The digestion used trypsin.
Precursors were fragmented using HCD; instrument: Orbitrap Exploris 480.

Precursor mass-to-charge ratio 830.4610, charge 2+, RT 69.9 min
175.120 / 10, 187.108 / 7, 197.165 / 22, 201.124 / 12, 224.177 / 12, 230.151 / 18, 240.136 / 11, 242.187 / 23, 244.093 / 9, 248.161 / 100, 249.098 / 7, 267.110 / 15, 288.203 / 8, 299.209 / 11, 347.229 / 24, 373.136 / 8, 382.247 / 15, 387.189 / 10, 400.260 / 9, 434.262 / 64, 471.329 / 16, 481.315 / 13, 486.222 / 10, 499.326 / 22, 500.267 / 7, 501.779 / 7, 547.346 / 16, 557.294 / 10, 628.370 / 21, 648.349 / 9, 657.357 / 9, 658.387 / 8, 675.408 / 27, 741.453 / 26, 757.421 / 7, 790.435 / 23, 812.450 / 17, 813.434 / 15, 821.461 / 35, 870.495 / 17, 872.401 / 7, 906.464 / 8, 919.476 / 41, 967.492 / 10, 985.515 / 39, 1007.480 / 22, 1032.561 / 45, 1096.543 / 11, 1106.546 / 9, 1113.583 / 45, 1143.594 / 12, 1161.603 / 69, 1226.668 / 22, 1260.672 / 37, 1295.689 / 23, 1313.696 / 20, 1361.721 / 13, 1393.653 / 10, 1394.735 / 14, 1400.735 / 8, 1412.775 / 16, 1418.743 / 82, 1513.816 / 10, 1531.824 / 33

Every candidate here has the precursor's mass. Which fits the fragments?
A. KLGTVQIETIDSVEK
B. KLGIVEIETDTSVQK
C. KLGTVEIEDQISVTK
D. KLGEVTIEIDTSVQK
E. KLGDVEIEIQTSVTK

Candidate C: KLGTVEIEDQISVTK. b and y ions with a match: 11 for A, 7 for B, 28 for C, 13 for D and 14 for E.

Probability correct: 99%
Explained peaks: 248.161 y_2 +TK, 347.229 y_3 +V, 434.262 y_4 +S, 547.346 y_5 +I, 675.408 y_6 +Q, 790.435 y_7 +D, 919.476 y_8 +E, 1032.561 y_9 +I, 1161.603 y_10 +E, 1260.672 y_11 +V, 1361.721 y_12 +T, 1418.743 y_13 +G, 1531.824 y_14 +L, 242.187 b_2 +KL, 299.209 b_3 +G, 400.260 b_4 +T, 499.326 b_5 +V, 628.370 b_6 +E, 741.453 b_7 +I, 870.495 b_8 +E, 985.515 b_9 +D, 1113.583 b_10 +Q, 557.294 b_10++, 1226.668 b_11 +I, 1313.696 b_12 +S, 657.357 b_12++, 1412.775 b_13 +V, 1513.816 b_14 +T, 230.151 y_2-H2O, 1143.594 y_10-H2O, 1400.735 y_13-H2O, 224.177 b_2-H2O, 382.247 b_4-H2O, 481.315 b_5-H2O, 1295.689 b_12-H2O, 648.349 b_12-H2O++, 471.329 a_5, 821.461 prec-H2O++, 187.108 int. SV, 201.124 int. TV, 244.093 int. DQ, 373.136 int. EDQ, 387.189 int. GTVE, 486.222 int. IEDQ